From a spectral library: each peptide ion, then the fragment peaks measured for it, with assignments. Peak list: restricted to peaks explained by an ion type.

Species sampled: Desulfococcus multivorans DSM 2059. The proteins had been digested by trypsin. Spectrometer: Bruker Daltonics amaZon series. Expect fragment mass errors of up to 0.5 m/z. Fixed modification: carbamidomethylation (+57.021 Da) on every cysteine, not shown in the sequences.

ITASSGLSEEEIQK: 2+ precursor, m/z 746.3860
275.05	102	y2
442.31	107	b5-18
517.27	551	b6 or y4
612.35	139	b7-18
630.43	187	b7
639.25	459	y12(2+)
646.39	610	y5
699.48	127	b8-18
737.33	873	prec-18(2+)
775.49	132	y6
862.35	999	y7
975.52	294	y8 or b10
1032.63	117	y9
1104.67	126	b11
1345.70	220	b13
Confidence in the match: almost certain

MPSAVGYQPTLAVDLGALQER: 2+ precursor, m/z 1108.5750
432.32	58	y3
468.20	44	b5-18
486.26	60	b5
545.31	93	y4
546.36	27	y4 13C
616.35	39	y5
673.43	235	y6
688.33	33	b7-18
706.38	91	b7
707.38	49	b7 13C
786.52	550	y7
816.40	239	b8-18
834.43	546	b8
901.50	414	y8
951.10	49	y18(2+)
994.52	81	y19(2+)
1000.63	220	y9
1071.68	288	y10
1099.82	693	prec-18(2+)
1127.56	23	b11-18
1145.62	96	b11
1146.55	62	b11 13C
1184.61	33	y11
1199.61	26	b12-17
1216.64	52	b12
1297.81	33	b13-18
1315.73	337	b13
1382.85	999	y13
1430.72	475	b14
1493.91	46	y14-17
1494.92	28	y14-17 13C
1510.86	98	y14
1511.81	107	y14 13C
1543.80	62	b15
1544.79	45	b15 13C
1671.82	38	b17
1673.91	32	y15
1674.87	30	y15 13C
1730.97	86	y16
1731.91	91	y16 13C
Confidence in the match: almost certain